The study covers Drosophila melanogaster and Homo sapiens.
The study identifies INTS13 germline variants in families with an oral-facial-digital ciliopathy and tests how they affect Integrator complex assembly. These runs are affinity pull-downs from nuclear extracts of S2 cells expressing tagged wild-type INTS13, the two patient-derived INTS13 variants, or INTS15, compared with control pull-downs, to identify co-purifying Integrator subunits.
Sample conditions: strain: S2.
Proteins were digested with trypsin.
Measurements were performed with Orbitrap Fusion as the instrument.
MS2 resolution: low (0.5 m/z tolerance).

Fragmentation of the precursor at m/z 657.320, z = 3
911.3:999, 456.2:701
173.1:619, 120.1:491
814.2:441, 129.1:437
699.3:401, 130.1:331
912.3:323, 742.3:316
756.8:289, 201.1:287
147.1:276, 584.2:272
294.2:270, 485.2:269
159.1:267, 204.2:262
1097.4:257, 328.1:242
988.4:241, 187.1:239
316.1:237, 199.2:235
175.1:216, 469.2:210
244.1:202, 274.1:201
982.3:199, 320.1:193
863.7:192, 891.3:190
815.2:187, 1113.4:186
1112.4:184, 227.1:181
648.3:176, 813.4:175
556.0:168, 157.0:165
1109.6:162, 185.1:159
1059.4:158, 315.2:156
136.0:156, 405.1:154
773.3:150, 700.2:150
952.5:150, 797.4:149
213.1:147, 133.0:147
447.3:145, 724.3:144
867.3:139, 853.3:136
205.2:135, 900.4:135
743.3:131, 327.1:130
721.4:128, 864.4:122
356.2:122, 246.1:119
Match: KQVISWMDAPDDVYFR
Confidence in the match: 0.99
Runners-up: none in contention
Molecular formula: C90H132N22O26S
Monoisotopic mass: 1968.9404 Da
Matched intensity: 49%
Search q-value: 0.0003
Stretches of unproven order: K1-Q2, S5-W6, Y14-F15
Peak assignments: 120.1 Imm-F | 129.1 b2^2 | 136.0 Imm-Y | 157.0 y1-18 | 159.1 Imm-W | 175.1 y1 | 328.1 a3 | 356.2 b3 | 456.2 y7^2 | 469.2 b4 | 485.2 y3 | 584.2 y4 | 699.3 y5 | 700.2 y5 iso1 | 724.3 b6-18 | 742.3 b6 | 814.2 y6 | 815.2 y6 iso1 | 911.3 y7 | 912.3 y7 iso1 | 982.3 y8 | 988.4 b8 | 1059.4 b9 | 1097.4 y9